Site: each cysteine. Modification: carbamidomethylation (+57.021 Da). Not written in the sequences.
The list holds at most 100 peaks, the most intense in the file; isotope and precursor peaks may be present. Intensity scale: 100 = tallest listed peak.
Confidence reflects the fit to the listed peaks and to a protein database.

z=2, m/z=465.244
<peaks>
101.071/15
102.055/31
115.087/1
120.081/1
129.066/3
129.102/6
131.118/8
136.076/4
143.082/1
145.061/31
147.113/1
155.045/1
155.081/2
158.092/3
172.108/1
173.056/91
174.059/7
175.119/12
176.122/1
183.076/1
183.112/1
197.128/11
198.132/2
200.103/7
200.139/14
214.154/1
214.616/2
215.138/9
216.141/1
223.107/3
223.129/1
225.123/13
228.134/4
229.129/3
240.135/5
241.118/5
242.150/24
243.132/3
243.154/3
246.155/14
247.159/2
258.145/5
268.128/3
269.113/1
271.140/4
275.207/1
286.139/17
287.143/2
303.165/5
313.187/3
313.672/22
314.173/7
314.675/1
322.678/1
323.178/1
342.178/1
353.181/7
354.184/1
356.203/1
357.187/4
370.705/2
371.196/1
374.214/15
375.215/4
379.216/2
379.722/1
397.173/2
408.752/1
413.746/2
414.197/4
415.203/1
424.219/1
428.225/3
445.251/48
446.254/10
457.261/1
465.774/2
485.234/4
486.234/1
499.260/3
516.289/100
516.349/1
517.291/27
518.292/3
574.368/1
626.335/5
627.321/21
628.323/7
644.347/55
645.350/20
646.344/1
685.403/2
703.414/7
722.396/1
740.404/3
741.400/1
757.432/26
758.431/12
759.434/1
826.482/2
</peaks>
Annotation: 101.07 = immonium Q, 102.06 = immonium E, 115.09 = int AA-CO, 143.08 = int AA, 145.06 = a1, 158.09 = y1-NH3, 172.11 = int QA-CO, 173.06 = b1, 174.06 = b1 iso1, 175.12 = y1, 176.12 = y1 iso1, 200.10 = int QA, 214.15 = int LQ-CO, 214.62 = y4-NH3(2+), 223.13 = y4(2+), 229.13 = y2-NH3, 242.15 = int LQ, 243.15 = int LQ iso1, 246.16 = y2, 247.16 = y2 iso1, 258.15 = a2, 268.13 = b2-H2O, 271.14 = int QAA, 286.14 = b2, 287.14 = b2 iso1, 313.19 = int LQA, 322.68 = y6(2+), 342.18 = int AAQA, 356.20 = y3-H2O, 357.19 = y3-NH3, 370.71 = y7-NH3(2+), 374.21 = y3, 375.22 = y3 iso1, 379.22 = y7(2+), 397.17 = b3-NH3, 414.20 = b3, 415.20 = b3 iso1, 428.23 = y4-NH3, 445.25 = y4, 446.25 = y4 iso1, 485.23 = b4, 486.23 = b4 iso1, 499.26 = y5-NH3, 516.29 = y5, 517.29 = y5 iso1, 518.29 = y5 iso2, 627.32 = y6-NH3, 628.32 = y6-NH3 iso1, 644.35 = y6, 645.35 = y6 iso1, 740.40 = y7-NH3, 757.43 = y7, 758.43 = y7 iso1, 759.43 = y7 iso2
Putative peptide: [+43.0058]-ELQAAQAR
Est. probability: 90%
PTMs: carbamylation on the N-terminus
Elemental formula: C37H64N14O14
Calculated monoisotopic mass: 928.4726 Da
Bond coverage: 7 of 7
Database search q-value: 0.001
Measured neutral mass: 928.473 Da
Residues the ladder does not order: none

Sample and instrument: The sample under study is from Macaca mulatta. Recorded for this sample: material: cerebrospinal fluid. Proteolytic enzyme: trypsin. Instrument: Q Exactive, HCD.